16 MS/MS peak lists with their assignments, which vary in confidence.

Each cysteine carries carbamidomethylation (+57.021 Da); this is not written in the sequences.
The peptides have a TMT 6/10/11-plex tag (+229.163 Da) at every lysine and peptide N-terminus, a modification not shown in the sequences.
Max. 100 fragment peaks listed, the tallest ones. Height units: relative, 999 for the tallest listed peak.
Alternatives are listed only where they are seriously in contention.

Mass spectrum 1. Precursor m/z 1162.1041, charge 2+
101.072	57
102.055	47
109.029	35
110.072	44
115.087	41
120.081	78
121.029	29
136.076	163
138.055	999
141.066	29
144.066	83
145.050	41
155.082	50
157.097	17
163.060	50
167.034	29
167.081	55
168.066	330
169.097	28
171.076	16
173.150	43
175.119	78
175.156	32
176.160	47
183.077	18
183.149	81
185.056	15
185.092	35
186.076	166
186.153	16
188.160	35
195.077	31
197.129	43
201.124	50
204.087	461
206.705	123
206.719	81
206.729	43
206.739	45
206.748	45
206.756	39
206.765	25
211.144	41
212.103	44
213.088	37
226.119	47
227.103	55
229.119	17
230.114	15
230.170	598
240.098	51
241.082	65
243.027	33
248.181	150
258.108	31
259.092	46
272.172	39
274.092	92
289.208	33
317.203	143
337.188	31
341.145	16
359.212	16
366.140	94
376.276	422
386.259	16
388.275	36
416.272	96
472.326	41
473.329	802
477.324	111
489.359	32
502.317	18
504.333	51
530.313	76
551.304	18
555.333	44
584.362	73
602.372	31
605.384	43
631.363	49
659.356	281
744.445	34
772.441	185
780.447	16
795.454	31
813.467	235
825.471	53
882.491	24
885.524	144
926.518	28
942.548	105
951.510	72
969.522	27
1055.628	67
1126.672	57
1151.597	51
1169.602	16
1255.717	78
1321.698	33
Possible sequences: not identified

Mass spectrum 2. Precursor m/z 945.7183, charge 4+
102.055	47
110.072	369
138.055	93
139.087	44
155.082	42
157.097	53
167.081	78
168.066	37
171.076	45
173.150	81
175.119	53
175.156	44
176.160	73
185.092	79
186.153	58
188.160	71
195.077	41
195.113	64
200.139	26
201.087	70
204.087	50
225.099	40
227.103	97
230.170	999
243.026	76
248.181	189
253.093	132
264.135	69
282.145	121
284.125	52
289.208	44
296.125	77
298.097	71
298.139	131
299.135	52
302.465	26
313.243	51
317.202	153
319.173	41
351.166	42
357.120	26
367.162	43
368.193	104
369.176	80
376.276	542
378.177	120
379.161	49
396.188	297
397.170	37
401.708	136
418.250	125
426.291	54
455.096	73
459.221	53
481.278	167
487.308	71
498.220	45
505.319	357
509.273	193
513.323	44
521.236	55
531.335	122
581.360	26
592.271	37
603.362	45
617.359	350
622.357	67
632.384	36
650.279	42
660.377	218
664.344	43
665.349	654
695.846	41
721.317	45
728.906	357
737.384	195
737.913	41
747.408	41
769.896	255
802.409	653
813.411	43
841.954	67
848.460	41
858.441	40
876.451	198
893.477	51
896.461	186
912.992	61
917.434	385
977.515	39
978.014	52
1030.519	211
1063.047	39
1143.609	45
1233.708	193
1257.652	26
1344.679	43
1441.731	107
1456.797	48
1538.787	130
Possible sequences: no peptide assigned

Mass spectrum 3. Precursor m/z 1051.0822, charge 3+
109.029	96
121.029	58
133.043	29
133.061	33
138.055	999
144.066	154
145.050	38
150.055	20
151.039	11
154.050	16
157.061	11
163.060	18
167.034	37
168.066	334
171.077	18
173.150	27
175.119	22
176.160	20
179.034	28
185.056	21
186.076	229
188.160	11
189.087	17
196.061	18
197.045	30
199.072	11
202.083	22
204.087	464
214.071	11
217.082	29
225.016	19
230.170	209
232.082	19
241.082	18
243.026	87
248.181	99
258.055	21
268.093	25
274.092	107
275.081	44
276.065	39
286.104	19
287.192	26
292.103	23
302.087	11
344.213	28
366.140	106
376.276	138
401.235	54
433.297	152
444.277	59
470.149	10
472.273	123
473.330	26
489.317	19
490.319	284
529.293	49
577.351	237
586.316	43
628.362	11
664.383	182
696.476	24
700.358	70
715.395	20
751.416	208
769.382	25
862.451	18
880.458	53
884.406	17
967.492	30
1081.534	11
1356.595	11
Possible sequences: no reliable match

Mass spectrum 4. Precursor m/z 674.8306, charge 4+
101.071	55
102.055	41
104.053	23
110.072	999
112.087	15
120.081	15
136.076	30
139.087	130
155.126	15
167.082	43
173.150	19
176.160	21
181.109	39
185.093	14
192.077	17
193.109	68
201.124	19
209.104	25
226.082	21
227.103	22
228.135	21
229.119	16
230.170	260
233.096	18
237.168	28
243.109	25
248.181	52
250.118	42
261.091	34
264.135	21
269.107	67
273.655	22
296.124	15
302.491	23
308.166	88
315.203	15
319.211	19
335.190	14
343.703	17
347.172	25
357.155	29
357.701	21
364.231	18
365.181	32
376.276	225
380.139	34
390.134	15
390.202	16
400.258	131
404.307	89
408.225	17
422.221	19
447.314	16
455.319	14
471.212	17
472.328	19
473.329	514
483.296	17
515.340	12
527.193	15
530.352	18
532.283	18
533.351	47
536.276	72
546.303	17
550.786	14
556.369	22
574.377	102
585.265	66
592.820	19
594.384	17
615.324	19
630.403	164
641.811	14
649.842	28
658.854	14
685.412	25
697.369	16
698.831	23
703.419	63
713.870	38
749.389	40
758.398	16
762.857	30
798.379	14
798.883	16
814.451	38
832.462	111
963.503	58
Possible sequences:
1. CRS[Phospho]VELDLNQAHMEETPK selected as M+1	0.99
Identified fragments: 110.072 imm(H), 473.329 y2, 230.170 intact tag, 376.276 y1, 832.462 y5, 574.377 y3, 308.166 b3-H3PO4++, 536.276 b7-H3PO4++, 269.107 int(HM), 585.265 b7++, 703.419 y4, 963.503 y6, 101.071 imm(Q), 102.055 imm(E), 749.389 b11-H3PO4++, 181.109 int(AH-CO), 713.870 b10-H3PO4++, 814.451 y5-H2O, 261.091 int(ME), 762.857 b10++, 357.155 b3++, 237.168 y2++, 649.842 b9-H3PO4++, 243.109 int(NQ), 209.104 int(AH), 685.412 y4-H2O, 104.053 imm(M), 698.831 b9++, 556.369 y3-H2O, 273.655 b2++, 357.701 b4-H3PO4++, 228.135 int(LN), 615.324 b3-H3PO4, 201.124 int(VE-CO), 592.820 b8-H3PO4++, 422.221 b5-H3PO4++, 233.096 int(ME-CO), 471.212 b5++, 546.303 b2, 408.225 y5-NH3++, 343.703 y4-NH3++, 390.202 b1, 229.119 int(VE), 798.883 b11++ isotope, 527.193 int(HMEE), 112.087 imm(R-NH3), 390.134 int(MEE), 798.379 b11++, 641.811 b8++, 550.786 y7++, 455.319 y2-H2O

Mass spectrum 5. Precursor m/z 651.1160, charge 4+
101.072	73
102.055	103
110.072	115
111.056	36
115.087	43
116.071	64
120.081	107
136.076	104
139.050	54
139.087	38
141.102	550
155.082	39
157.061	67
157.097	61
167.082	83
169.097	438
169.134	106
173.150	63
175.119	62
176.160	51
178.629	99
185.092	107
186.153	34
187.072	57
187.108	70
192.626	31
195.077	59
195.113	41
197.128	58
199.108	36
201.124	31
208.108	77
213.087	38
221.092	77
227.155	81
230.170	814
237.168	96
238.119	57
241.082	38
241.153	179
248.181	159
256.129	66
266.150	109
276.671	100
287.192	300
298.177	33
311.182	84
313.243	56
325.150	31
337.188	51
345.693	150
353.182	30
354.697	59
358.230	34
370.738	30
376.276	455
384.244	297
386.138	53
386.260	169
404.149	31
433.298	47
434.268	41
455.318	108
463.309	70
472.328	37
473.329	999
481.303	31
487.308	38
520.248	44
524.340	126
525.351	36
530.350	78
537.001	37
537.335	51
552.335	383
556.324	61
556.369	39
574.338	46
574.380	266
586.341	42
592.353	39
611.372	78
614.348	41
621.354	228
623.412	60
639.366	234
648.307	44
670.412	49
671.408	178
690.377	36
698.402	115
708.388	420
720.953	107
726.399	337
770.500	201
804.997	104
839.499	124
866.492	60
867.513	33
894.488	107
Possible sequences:
1. GPPASSPAPAPKFS[Phospho]PVTPK selected as M+1	0.99
Identified fragments: 473.329 y2, 230.170 intact tag, 141.102 int(PA-CO), 376.276 y1, 169.097 int(PA), 708.388 b6-H2O, 552.335 b4, 726.399 b6, 287.192 b1, 384.244 b2, 574.380 y3, 639.366 b5, 621.354 b5-H2O, 770.500 y5, 524.340 a4, 698.402 a6, 266.150 int(PPA), 455.318 y2-H2O, 720.953 y9-H3PO4++, 120.081 imm(F), 185.092 int(SP), 894.488 b8, 169.134 int(PV-CO), 804.997 y11-H3PO4++, 237.168 y2++, 167.082 int(SP-H2O), 611.372 a5, 256.129 int(PAS), 157.097 int(SP-CO), 866.492 a8, 623.412 int(PAPK), 197.128 int(PV), 238.119 int(PAS-H2O), 337.188 int(PAPA), 195.113 int(PP), 556.369 y3-H2O, 199.108 int(TP), 525.351 a4 isotope, 298.177 int(PVT), 481.303 b3, 201.124 int(VT), 353.182 int(PPAS)

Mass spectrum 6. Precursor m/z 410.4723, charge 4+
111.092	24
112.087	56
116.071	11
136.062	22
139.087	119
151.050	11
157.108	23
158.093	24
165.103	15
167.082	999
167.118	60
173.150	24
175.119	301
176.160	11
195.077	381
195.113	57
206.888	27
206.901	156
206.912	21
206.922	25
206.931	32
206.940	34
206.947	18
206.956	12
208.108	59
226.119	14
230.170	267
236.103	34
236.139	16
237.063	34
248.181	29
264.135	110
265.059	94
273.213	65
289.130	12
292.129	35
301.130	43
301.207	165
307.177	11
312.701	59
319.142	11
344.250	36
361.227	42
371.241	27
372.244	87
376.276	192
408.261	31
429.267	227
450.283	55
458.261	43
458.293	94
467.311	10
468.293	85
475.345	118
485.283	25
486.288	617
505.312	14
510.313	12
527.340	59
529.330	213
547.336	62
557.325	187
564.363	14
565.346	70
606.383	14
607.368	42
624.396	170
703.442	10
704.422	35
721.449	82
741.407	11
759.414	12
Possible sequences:
1. AAGGAPS[Phospho]PPPPVRR	0.99
Identified fragments: 486.288 b4, 175.119 y1, 230.170 intact tag, 429.267 b3, 529.330 a5, 557.325 b5, 624.396 y5, 301.207 b1, 458.293 a4, 372.244 b2, 721.449 y6, 273.213 a1, 547.336 int(PPPVR), 527.340 y4, 312.701 y5++, 112.087 imm(R-NH3), 450.283 int(PPVR), 607.368 y5-NH3, 361.227 y6++, 344.250 a2, 704.422 y6-NH3, 158.093 y1-NH3, 157.108 y1-H2O, 226.119 int(GAP), 510.313 y4-NH3

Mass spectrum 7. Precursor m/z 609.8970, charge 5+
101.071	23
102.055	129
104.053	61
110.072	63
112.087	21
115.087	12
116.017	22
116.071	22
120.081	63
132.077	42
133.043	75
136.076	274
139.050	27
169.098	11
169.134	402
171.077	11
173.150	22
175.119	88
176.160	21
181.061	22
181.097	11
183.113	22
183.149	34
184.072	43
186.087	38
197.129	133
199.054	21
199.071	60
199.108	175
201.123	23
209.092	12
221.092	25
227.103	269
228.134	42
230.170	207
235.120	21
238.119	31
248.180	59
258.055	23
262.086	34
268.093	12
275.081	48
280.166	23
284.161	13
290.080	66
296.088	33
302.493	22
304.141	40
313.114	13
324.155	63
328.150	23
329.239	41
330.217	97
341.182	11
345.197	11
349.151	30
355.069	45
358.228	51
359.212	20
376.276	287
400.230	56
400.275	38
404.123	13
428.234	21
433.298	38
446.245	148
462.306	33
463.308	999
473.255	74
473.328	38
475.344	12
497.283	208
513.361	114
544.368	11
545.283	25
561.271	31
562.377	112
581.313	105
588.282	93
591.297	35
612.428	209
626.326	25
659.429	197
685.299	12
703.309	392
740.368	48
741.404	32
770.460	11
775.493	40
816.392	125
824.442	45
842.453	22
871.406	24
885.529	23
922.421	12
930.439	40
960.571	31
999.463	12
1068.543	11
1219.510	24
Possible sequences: unidentified

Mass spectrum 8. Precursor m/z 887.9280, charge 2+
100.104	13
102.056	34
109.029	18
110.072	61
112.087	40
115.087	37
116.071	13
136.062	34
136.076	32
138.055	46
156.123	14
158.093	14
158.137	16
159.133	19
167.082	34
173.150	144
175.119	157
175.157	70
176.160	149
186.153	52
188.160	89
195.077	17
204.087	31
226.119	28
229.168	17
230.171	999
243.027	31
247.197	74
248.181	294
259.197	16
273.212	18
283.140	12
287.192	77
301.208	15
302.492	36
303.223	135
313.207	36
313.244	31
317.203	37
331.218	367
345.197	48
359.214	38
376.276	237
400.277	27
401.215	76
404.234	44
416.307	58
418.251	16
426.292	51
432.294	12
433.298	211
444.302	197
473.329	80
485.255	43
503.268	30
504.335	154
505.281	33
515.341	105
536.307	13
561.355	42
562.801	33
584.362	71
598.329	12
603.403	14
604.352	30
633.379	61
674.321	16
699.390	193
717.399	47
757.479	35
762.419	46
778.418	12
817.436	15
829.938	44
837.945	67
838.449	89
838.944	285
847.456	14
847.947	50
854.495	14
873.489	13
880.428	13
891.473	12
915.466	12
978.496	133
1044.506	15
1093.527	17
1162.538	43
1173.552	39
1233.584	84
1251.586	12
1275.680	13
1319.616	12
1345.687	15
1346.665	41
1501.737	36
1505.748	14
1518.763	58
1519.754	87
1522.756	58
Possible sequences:
1. TIAS[Phospho]DSEEEAGK	0.98
Identified fragments: 230.171 intact tag, 331.218 b1, 838.944 p-H3PO4++, 376.276 y1, 433.298 y2, 444.302 b2, 699.390 b5-H3PO4, 504.335 y3, 303.223 a1, 978.496 y7, 515.341 b3, 1233.584 y10-H3PO4, 584.362 b4-H3PO4, 633.379 y4, 416.307 a2, 426.292 b2-H2O, 762.419 y5, 1162.538 y9-H3PO4, 1346.665 y11-H3PO4, 1173.552 b9-H3PO4, 102.056 imm(E), 1093.527 y8, 1044.506 b8-H3PO4, 915.466 b7-H3PO4

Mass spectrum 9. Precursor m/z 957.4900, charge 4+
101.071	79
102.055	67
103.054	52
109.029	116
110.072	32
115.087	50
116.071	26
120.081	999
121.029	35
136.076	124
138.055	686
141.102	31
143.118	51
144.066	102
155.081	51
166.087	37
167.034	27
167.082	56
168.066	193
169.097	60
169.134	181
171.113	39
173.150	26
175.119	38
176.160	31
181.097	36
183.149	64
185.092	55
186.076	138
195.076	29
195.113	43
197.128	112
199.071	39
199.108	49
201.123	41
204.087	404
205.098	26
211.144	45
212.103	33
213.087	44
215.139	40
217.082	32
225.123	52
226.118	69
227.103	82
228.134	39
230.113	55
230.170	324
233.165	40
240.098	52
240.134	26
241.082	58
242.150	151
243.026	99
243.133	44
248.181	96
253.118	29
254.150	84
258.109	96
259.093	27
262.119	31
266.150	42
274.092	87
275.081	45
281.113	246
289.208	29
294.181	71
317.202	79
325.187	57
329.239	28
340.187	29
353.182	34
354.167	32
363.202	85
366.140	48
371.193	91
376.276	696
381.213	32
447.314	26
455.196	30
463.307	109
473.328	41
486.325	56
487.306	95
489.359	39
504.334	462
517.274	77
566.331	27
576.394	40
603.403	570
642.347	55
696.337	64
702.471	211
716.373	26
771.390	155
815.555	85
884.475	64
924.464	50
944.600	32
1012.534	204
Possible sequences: no confident match

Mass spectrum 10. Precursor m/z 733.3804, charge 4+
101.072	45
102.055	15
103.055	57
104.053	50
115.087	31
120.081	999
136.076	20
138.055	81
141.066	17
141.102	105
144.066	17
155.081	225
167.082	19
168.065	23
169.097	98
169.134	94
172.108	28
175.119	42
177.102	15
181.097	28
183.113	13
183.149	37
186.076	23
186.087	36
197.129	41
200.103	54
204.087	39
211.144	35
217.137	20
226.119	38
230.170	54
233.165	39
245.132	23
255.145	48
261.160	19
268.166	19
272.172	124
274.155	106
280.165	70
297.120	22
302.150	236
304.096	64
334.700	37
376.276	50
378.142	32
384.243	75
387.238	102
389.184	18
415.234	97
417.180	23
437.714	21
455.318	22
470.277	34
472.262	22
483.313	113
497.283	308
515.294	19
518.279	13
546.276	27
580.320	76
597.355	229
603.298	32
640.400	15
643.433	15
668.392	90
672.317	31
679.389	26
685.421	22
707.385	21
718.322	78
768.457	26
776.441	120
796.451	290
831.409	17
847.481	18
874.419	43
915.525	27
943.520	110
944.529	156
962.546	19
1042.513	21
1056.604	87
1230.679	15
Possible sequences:
1. PGVNAQFLPGFLMGDLPAPVT[Phospho]PQPR selected as M+2	0.99
Identified fragments: 120.081 imm(F), 497.283 y4, 796.451 b6, 302.150 int(PGF), 597.355 b4, 155.081 int(PG), 944.529 y9-H3PO4, 272.172 y2, 776.441 y7-H3PO4, 483.313 b3, 943.520 b7, 141.102 int(PA-CO), 169.097 int(PA), 415.234 int(FLPG), 169.134 int(PV-CO), 668.392 b5, 1056.604 b8, 384.243 b2, 304.096 int(MGD), 200.103 int(AQ), 230.170 intact tag, 104.053 imm(M), 255.145 y2-NH3, 101.072 imm(Q), 874.419 y7, 175.119 y1, 197.129 int(PV), 233.165 int(FL-CO), 226.119 int(PQ), 183.149 int(LP-CO), 186.087 int(NA), 211.144 int(LP), 603.298 int(PGFLMG), 378.142 int(PVT[Phospho]), 172.108 int(AQ-CO), 546.276 int(PGFLM), 915.525 a7, 679.389 y6-H3PO4, 768.457 a6, 417.180 int(LMGD), 245.132 int(LM), 455.318 a3, 1042.513 y9, 437.714 y7++, 217.137 int(LM-CO), 268.166 int(LPG), 261.160 int(FL), 389.184 y6++, 847.481 y8-H3PO4, 640.400 a5

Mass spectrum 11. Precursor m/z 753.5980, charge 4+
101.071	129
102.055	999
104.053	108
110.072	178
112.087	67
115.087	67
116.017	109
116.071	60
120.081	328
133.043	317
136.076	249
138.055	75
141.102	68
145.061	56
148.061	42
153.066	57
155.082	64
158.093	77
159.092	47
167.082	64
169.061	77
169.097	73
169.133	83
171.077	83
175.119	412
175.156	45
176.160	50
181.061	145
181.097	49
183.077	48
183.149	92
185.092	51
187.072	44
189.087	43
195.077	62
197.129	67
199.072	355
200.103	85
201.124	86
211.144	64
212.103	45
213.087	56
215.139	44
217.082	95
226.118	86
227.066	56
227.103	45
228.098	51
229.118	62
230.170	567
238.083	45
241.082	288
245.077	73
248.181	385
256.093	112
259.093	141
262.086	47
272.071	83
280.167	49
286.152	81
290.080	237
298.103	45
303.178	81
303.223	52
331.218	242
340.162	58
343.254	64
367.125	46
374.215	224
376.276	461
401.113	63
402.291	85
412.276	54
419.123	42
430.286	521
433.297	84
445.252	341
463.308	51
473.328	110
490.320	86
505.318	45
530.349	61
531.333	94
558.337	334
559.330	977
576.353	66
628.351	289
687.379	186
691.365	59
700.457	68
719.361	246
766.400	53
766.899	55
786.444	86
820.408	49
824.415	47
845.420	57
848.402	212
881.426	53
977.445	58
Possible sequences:
1. TVECEEGSEDDESLREMVELAAQR	0.99
Identified fragments: 102.055 imm(E), 559.330 b3, 230.170 intact tag, 430.286 b2, 175.119 y1, 445.252 y4, 558.337 y5, 133.043 imm(C(cam)), 719.361 b4, 331.218 b1, 374.215 y3, 848.402 b5, 687.379 y6, 101.071 imm(Q), 104.053 imm(M), 531.333 a3, 786.444 y7, 402.291 a2, 286.152 y2-NH3, 303.178 y2, 158.093 y1-NH3, 112.087 imm(R-NH3), 401.113 int(ECE-H2O), 691.365 a4, 977.445 b6, 766.899 y13++ isotope, 412.276 b2-H2O, 766.400 y13++, 881.426 y15++, 303.223 a1, 820.408 a5, 419.123 int(ECE)

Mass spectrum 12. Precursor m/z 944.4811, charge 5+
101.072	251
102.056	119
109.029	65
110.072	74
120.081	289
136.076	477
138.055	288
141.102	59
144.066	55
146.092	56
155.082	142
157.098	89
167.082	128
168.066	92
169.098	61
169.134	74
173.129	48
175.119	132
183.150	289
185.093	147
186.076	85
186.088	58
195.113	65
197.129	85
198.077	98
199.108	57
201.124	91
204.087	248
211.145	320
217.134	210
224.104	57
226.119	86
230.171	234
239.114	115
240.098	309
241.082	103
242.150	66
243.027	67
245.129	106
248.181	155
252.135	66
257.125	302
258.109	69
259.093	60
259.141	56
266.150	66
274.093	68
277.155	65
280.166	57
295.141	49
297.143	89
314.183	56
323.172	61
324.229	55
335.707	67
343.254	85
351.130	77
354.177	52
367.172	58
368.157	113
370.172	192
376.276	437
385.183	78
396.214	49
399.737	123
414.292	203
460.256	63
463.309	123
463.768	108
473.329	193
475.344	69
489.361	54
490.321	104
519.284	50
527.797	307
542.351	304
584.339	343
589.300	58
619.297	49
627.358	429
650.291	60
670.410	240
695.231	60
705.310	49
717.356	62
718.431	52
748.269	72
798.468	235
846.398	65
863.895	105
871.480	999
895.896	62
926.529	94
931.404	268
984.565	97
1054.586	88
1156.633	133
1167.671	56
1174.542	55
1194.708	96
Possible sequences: no reliable match

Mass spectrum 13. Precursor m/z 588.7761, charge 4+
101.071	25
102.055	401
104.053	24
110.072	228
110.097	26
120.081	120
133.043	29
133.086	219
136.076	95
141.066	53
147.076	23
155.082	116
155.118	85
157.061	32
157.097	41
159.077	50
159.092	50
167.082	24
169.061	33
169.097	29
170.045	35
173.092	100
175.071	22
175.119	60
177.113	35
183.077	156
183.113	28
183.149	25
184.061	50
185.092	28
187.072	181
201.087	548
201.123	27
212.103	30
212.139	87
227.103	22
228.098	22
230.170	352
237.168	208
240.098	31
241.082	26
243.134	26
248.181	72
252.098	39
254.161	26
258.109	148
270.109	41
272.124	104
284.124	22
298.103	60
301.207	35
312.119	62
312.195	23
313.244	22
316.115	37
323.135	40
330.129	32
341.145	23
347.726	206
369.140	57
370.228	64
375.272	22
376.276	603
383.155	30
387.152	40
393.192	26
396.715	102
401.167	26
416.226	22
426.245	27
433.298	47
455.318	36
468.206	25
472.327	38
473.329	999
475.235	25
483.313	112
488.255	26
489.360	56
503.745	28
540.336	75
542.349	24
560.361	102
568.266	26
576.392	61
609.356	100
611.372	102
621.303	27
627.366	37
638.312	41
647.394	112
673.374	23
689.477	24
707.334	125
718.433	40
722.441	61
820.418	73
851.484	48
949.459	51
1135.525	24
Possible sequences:
1. AS[Phospho]LGS[Phospho]LEGEAEAEASSPK selected as M+1	0.99
Identified fragments: 473.329 y2, 376.276 y1, 102.055 imm(E), 230.170 intact tag, 237.168 y2++, 258.109 int(GEA), 707.334 b5-H3PO4, 483.313 b3-H3PO4, 647.394 y4, 272.124 int(AEA), 560.361 y3, 540.336 b4-H3PO4, 820.418 b6-H3PO4, 370.228 b2-H3PO4, 312.119 int(EAE-H2O), 298.103 int(EGE-H2O), 949.459 b7-H3PO4, 638.312 b4, 718.433 y5, 387.152 int(EGEA), 316.115 int(EGE), 455.318 y2-H2O, 301.207 b1, 330.129 int(EAE), 240.098 int(GEA-H2O), 401.167 int(EAEA), 468.206 b2, 1135.525 b9-H3PO4, 542.349 y3-H2O

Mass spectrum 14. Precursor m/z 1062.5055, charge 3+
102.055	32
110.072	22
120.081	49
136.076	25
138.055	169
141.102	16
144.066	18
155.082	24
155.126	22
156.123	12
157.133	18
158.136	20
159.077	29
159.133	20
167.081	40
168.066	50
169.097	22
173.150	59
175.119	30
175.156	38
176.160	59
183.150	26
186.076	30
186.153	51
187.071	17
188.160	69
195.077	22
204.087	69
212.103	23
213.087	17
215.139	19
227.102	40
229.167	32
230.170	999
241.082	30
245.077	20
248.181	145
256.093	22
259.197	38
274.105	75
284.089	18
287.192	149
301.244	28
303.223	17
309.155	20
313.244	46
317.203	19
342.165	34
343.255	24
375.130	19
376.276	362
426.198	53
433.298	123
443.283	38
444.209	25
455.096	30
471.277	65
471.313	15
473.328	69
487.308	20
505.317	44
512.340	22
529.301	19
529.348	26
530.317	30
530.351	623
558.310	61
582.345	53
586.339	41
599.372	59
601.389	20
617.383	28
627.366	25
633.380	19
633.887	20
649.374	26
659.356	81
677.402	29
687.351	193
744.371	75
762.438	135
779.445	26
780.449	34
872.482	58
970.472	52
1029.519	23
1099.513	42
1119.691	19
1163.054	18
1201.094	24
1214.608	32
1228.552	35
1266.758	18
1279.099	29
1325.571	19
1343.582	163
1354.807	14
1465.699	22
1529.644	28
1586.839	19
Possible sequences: no reliable match

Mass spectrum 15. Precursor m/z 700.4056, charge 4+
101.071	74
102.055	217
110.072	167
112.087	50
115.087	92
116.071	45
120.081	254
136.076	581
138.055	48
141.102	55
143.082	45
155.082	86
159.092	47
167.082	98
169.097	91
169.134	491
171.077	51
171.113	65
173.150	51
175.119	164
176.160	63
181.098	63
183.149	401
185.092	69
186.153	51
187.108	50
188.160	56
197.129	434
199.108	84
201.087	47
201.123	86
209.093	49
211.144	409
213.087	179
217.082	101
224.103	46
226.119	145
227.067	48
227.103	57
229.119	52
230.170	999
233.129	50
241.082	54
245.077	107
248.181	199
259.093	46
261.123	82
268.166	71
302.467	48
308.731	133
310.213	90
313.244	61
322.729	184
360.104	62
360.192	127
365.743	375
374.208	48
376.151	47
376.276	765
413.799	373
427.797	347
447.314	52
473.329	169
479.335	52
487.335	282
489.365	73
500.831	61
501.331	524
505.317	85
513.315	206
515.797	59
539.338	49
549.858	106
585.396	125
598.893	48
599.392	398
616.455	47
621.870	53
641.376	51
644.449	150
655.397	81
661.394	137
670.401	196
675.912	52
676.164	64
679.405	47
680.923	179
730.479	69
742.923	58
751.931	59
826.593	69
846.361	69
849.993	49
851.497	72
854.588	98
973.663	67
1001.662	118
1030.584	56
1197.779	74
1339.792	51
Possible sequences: none found

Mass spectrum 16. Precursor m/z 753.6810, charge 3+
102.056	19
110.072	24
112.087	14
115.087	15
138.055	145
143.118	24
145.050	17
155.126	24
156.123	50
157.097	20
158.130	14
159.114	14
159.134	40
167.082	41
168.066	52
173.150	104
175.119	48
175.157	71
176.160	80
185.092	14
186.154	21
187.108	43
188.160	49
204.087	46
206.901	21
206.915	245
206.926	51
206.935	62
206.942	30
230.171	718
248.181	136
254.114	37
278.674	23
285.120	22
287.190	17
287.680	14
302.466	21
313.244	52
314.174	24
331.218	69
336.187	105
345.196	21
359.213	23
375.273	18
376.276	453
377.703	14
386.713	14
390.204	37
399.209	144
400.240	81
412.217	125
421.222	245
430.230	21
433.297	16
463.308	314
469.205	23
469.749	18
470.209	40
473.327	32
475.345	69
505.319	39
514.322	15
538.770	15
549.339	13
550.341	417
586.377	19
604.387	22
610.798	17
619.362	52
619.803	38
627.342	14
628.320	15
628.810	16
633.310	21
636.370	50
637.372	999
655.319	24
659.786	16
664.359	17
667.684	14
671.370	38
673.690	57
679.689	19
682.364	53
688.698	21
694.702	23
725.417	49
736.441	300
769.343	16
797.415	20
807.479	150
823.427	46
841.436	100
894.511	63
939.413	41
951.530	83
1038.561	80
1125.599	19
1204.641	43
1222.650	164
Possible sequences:
1. TS[Phospho]RDTS[Phospho]PSSGSAVSSSK	0.85
2. T[Phospho]SRDTS[Phospho]PSSGSAVSSSK	0.05
These differ only in where the modification sits.
Identified fragments, assuming the first: 637.372 y4, 230.171 intact tag, 376.276 y1, 550.341 y3, 463.308 y2, 736.441 y5, 1222.650 y11, 807.479 y6, 336.187 b4-H3PO4++, 951.530 y8, 400.240 b2-H3PO4, 1038.561 y9, 331.218 b1, 894.511 y7, 619.362 y4-H2O, 1204.641 y11-H2O, 187.108 int(VS), 939.413 b6-H3PO4, 167.082 int(PS-H2O), 671.370 b4-H3PO4, 278.674 b3-H3PO4++, 157.097 int(PS-CO), 1125.599 y10, 769.343 b4, 159.114 int(VS-CO), 386.713 b5-H3PO4++, 185.092 int(PS), 112.087 imm(R-NH3)

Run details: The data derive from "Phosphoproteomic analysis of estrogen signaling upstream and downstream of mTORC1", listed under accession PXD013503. The sample under study is from Homo sapiens. The data come from Q Exactive.